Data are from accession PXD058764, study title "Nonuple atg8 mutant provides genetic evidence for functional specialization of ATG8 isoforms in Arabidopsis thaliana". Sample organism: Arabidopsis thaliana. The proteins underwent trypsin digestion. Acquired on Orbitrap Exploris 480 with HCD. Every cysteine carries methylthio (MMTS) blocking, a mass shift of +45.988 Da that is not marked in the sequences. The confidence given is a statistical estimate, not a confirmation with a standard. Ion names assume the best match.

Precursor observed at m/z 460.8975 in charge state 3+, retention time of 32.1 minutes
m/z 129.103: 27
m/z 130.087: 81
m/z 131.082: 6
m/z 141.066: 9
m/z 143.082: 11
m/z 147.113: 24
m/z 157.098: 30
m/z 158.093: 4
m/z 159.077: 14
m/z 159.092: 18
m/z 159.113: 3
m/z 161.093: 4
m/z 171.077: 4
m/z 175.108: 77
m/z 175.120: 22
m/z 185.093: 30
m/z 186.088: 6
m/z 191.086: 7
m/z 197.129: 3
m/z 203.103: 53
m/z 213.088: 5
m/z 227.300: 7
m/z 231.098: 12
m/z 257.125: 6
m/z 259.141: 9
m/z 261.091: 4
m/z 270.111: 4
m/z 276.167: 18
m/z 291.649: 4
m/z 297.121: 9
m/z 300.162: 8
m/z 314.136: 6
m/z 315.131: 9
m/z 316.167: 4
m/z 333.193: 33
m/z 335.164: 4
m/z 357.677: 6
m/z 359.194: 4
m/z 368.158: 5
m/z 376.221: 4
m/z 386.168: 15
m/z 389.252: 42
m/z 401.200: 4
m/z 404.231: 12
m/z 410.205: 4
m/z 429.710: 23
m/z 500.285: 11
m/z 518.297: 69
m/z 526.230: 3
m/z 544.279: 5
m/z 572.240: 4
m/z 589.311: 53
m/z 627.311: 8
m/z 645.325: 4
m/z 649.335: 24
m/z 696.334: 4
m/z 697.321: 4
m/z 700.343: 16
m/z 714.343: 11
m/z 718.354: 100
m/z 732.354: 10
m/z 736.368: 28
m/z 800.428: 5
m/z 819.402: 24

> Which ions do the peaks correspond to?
{"175.120": "y1 +R", "276.167": "y2 +T", "389.252": "y3 +L", "518.297": "y4 +E", "649.335": "y5 +M", "736.368": "y6 +S", "359.194": "b3 +KTE", "544.279": "b5 +QG", "645.325": "b6 +T", "732.354": "b7 +S", "158.093": "y1-NH3", "259.141": "y2-NH3", "500.285": "y4-H2O", "316.167": "y5-H2O^2", "718.354": "y6-H2O", "819.402": "y7-H2O", "410.205": "y7-H2O^2", "627.311": "b6-H2O", "714.343": "b7-H2O", "357.677": "b7-H2O^2", "297.121": "int EQG-H2O", "315.131": "int EQG"}

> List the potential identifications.
1. KTEQGTSMELTR	0.99

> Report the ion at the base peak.
The ion at m/z 718.354 is y6-H2O, corresponding to the last 6 residues (SMELTR), charge 1+ after loss of water.